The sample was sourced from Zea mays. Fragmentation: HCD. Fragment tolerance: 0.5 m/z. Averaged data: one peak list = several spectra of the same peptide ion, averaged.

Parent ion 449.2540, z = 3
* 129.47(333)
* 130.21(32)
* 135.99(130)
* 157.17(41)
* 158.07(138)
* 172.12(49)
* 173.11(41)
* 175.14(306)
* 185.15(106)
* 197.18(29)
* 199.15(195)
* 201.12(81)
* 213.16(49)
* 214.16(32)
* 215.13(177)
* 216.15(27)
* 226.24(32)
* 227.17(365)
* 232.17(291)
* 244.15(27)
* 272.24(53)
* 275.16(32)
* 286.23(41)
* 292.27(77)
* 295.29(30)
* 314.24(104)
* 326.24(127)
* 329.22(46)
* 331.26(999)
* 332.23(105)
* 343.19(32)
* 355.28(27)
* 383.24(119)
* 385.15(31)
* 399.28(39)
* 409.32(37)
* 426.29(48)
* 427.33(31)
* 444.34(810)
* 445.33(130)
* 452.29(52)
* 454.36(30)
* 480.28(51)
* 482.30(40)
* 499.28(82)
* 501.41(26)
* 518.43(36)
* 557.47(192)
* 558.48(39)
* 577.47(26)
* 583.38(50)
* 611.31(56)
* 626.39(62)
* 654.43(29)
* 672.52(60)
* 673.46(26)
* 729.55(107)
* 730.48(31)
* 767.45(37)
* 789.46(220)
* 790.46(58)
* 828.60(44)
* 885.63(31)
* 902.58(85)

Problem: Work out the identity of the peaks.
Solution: 175.14: y1; 232.17: y2; 331.26: y3; 444.34: y4; 557.47: y5; 672.52: y6; 729.55: y7; 828.60: y8; 292.27: b2; 518.43: b4; 789.46: b7; 902.58: b8; 215.13: y2-NH3; 314.24: y3-NH3; 654.43: y6-H2O; 499.28: b9-H2O++; 445.33: y4 isotope; 558.48: y5 isotope; 673.46: y6 isotope; 730.48: y7 isotope; 790.46: b7 isotope

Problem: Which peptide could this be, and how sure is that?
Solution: {"YKPEVGDIIVGR": "99%"}

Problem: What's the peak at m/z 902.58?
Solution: m/z 902.58: b8, the first 8 residues (YKPEVGDI), charge 1+.